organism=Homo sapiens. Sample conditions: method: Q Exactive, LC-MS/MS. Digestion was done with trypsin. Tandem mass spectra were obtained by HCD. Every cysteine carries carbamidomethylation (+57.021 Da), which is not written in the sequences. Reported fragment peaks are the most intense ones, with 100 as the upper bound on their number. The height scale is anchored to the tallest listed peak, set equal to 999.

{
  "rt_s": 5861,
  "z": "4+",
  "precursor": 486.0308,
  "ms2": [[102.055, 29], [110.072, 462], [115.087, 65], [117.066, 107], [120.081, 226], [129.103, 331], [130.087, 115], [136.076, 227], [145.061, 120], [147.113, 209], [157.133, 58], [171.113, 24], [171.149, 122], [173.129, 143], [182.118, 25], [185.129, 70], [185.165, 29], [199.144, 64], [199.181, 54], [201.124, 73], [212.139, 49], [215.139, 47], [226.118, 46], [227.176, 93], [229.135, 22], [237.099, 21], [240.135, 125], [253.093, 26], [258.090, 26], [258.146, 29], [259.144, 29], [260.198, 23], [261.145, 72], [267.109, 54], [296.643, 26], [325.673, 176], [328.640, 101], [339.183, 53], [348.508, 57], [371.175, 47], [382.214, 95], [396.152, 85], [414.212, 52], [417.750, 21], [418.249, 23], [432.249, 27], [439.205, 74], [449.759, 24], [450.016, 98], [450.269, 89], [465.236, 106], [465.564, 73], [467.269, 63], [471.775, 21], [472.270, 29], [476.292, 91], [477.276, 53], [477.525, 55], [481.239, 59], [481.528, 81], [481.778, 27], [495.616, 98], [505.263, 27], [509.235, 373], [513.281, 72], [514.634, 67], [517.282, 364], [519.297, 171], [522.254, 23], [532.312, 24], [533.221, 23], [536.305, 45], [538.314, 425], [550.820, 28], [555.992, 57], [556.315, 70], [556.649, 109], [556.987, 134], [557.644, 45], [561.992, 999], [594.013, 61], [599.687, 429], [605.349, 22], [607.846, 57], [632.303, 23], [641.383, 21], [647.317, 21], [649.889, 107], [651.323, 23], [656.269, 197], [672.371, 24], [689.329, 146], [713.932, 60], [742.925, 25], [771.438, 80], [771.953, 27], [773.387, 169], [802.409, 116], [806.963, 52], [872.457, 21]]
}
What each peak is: 147.113 y1; 550.820 y9++; 649.889 y11++; 713.932 y12++; 476.292 y12+++; 514.634 y13+++; 806.963 y14++; 538.314 y14+++; 561.992 y15+++; 599.687 y16+++; 450.016 y16++++; 471.775 y17++++; 145.061 b2; 258.146 b3; 129.103 y1-H2O; 130.087 y1-NH3; 240.135 b3-H2O; 117.066 a2; 481.528 parent-H2O++++; 481.778 parent-NH3++++; 102.055 Imm-E; 450.269 y16++++ isotope
Suggested sequence: GSLAADKVVEEIRRRGGK (90%)
Modified residues: none
Molecular formula: C81H145N29O26
Theoretical neutral mass: 1940.0916 Da
Mass error: +1.3 ppm
Protein match: Peroxisomal multifunctional enzyme type 2 (HSD17B4, P51659)
Residues: 51-68
Organism: Homo sapiens